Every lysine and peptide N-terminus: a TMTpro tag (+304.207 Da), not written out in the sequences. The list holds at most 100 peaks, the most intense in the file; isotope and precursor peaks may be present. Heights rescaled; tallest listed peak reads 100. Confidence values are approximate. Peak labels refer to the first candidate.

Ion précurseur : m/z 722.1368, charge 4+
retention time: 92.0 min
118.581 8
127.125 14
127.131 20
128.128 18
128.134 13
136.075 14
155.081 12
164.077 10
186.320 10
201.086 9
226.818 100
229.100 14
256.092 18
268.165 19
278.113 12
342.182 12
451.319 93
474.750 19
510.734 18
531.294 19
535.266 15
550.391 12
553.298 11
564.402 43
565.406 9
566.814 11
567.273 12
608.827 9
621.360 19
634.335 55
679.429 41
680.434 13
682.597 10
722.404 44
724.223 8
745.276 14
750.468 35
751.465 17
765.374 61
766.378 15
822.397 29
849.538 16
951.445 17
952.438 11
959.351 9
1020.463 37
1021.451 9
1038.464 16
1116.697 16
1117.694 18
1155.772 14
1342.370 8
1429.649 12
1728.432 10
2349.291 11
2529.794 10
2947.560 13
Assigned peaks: 451.32 = y1 +K, 564.40 = y2 +L, 679.43 = y3 +D, 750.47 = y4 +A, 849.54 = y5 +V, 1116.70 = y8 +PGI, 535.27 = b2 +DD, 634.34 = b3 +V, 765.37 = b4 +M, 822.40 = b5 +G, 951.45 = b6 +E, 1038.46 = b7 +S, 1020.46 = b7-H2O, 155.08 = internal PG, 229.10 = internal PM, 268.17 = internal LPG, 278.11 = internal YN, 342.18 = internal PML, 553.30 = internal PGIVAD, 136.08 = immonium Y, 127.13 = reporter ion, 127.13 = reporter ion, 128.13 = reporter ion, 128.13 = reporter ion, 565.41 = y2 13C, 680.43 = y3 13C, 751.47 = y4 13C, 766.38 = b4 13C, 1117.69 = y8 13C
Leading candidate: DDVMGESLYNPMLPGIVADLK
ID confidence: 0.99
Monoisotopic mass: 2884.5211 Da
Precursor mass error: -1.1 ppm
Matched intensity: 61%
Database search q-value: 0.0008

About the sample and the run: Enzyme: trypsin. Spectra from Orbitrap Fusion Lumos.